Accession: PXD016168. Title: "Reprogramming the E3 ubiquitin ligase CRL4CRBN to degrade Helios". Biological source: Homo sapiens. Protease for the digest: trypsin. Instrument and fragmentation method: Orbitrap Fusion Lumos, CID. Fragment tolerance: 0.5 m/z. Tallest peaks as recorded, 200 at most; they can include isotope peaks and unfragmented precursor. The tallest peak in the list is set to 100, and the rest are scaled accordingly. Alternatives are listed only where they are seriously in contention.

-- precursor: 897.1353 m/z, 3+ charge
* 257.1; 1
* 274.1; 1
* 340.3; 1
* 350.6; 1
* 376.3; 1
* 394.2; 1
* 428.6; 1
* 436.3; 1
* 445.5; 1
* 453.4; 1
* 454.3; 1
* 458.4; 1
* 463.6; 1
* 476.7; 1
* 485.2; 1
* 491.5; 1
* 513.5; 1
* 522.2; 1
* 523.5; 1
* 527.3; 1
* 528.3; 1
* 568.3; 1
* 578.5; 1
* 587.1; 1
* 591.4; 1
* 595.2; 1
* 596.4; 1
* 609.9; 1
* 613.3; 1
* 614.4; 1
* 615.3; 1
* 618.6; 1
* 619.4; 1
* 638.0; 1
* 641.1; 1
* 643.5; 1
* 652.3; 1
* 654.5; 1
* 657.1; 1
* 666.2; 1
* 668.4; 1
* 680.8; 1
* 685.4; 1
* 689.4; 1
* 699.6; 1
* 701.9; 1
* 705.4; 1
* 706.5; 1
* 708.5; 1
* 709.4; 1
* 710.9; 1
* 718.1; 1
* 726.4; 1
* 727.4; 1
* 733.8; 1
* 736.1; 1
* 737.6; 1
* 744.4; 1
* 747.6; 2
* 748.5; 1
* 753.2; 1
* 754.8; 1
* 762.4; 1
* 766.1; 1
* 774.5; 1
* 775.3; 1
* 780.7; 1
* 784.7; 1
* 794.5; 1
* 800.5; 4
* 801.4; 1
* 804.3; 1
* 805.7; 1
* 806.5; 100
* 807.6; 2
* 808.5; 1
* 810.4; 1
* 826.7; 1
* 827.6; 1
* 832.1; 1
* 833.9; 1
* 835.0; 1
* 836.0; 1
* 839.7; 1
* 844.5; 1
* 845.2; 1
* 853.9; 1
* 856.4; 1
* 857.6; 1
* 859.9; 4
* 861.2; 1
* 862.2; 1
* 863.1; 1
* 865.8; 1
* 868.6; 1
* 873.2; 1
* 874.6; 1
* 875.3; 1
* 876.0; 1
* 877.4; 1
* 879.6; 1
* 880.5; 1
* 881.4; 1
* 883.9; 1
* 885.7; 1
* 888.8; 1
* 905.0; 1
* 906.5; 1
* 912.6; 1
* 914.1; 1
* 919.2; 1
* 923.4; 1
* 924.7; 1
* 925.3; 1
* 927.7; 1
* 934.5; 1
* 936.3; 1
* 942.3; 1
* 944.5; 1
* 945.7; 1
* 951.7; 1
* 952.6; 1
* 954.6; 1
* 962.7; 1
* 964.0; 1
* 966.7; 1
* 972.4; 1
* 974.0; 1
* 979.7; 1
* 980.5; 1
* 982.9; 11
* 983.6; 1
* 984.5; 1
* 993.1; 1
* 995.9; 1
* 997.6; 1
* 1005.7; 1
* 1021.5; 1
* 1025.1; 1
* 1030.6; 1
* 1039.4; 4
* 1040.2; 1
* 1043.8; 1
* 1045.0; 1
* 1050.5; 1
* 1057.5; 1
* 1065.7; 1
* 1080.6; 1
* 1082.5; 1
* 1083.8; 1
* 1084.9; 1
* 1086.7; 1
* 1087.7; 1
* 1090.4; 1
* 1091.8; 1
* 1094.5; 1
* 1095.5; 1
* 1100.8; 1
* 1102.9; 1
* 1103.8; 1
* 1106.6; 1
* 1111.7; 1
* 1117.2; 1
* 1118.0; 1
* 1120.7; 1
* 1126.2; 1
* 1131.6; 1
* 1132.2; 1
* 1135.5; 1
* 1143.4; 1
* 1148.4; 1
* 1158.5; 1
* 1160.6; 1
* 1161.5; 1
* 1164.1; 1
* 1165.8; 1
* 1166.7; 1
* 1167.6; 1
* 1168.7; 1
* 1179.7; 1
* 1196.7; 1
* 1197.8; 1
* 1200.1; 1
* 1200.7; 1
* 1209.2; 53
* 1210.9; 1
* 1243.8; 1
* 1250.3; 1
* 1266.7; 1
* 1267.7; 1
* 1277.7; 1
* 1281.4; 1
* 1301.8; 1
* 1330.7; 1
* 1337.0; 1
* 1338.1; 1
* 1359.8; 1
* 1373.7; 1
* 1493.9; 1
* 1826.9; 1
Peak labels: 806.5 [y20+++ or b8-NH3], 982.9 [y15++], 1039.4 [y16++]
Proposed sequence: LC[Carbamidomethyl]PGGQLPFLLYGTEVHTDTNK[TMT6plex] [60%]
Precursor neutral mass: 2688.384 Da